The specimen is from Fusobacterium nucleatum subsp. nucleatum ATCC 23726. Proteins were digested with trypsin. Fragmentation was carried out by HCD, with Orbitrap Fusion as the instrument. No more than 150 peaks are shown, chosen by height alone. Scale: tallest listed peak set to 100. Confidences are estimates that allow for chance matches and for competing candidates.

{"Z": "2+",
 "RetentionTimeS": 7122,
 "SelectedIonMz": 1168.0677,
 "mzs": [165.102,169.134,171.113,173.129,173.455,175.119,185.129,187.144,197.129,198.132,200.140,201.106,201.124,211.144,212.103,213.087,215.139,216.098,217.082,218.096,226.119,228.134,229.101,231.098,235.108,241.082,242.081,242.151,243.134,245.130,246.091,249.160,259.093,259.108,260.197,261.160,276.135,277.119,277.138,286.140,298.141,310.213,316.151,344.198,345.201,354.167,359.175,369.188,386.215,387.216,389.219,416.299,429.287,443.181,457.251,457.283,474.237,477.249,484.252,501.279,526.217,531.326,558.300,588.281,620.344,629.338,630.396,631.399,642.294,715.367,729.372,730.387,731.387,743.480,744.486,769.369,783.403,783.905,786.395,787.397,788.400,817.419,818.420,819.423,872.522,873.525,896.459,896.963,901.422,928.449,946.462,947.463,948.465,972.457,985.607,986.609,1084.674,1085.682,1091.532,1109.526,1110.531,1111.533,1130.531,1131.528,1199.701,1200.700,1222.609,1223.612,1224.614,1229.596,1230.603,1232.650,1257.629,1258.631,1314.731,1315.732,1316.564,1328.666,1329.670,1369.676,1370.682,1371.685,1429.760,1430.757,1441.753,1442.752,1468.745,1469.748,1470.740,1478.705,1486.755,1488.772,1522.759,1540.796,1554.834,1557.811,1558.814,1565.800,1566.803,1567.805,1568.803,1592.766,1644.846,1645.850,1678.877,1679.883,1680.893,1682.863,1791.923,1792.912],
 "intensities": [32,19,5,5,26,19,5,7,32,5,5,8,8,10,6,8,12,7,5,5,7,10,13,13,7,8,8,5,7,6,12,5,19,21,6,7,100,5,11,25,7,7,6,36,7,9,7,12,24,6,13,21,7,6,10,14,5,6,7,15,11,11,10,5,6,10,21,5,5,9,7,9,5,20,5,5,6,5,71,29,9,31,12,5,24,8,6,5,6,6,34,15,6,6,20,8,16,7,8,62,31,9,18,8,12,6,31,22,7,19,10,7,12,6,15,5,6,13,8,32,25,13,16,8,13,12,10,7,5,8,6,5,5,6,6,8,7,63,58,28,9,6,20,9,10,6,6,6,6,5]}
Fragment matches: 260.197 y2, 416.299 y3, 531.326 y4, 630.396 y5, 743.480 y6, 872.522 y7, 985.607 y8, 1084.674 y9, 1199.701 y10, 1314.731 y11, 1429.760 y12, 1557.811 y13, 1644.846 y14, 1791.923 y15, 896.459 y15^2, 259.093 b2, 1540.796 y13-NH3, 241.082 b2-H2O, 354.167 b3-H2O, 526.217 b5-H2O, 231.098 a2, 286.140 int(LGD), 631.399 y5+i, 744.486 y6+i, 873.525 y7+i, 896.963 y15^2+i, 986.609 y8+i, 1085.682 y9+i, 1200.700 y10+i, 1315.732 y11+i, 1430.757 y12+i, 1558.814 y13+i, 1645.850 y14+i, 1792.912 y15+i
Possible sequences:
1. EELGDFSQDDDVIEIVDRLK, 0.99
Formula: C100H159N25O39 | Precursor mass error: -0.8 ppm | Explained intensity: 20% | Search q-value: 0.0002 | Protein match: Lon protease (lon, Q8RHK0) | Position in protein: 233-252 | Observed mass: 2334.121 Da | Residues whose order the peaks leave open: L3-D5, L19-K20